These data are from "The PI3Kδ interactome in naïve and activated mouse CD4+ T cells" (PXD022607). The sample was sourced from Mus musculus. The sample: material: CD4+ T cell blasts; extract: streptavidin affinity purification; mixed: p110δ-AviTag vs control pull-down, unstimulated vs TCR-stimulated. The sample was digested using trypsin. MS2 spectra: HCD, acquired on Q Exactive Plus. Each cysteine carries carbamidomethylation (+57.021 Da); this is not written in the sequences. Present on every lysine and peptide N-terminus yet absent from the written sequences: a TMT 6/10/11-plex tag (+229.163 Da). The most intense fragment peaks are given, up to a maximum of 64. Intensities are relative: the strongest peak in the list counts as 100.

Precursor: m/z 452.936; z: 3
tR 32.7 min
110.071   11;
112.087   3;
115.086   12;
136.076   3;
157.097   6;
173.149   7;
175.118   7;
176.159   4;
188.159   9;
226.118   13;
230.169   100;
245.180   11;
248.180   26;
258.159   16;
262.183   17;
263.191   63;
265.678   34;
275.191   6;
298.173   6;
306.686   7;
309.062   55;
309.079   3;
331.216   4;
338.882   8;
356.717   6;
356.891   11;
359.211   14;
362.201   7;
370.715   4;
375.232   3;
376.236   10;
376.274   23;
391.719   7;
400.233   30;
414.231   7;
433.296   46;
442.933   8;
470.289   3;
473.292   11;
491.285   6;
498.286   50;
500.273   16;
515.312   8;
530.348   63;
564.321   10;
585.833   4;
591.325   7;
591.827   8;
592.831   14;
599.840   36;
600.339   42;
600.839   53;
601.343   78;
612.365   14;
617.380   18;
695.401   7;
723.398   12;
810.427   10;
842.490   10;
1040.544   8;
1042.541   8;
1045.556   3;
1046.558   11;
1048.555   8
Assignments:
ion	m/z
immonium R-NH3	112.087
tag ion	230.169
b(2)^2+	258.159
y(3)^2+	265.678
b(3)-NH3^2+	298.173
b(3)^2+	306.686
a(1)	331.216
b(1)	359.211
b(4)-NH3^2+	362.201
b(4)^2+	370.715
y(1)	376.274
b(5)^2+	414.231
y(2)	433.296
y(7)-NH3^2+	491.285
b(2)-NH3	498.286
b(2)	515.312
y(3)	530.348
b(3)	612.365
y(4)	617.380
b(4)-NH3	723.398
b(5)-NH3	810.427
y(6)	842.490
Call: ERPQSPGK
Confidence: very high
Monoisotopic mass: 1355.7927 Da
Explained intensity: 41%
Protein's organism: Mus musculus
Stretches of unproven order: none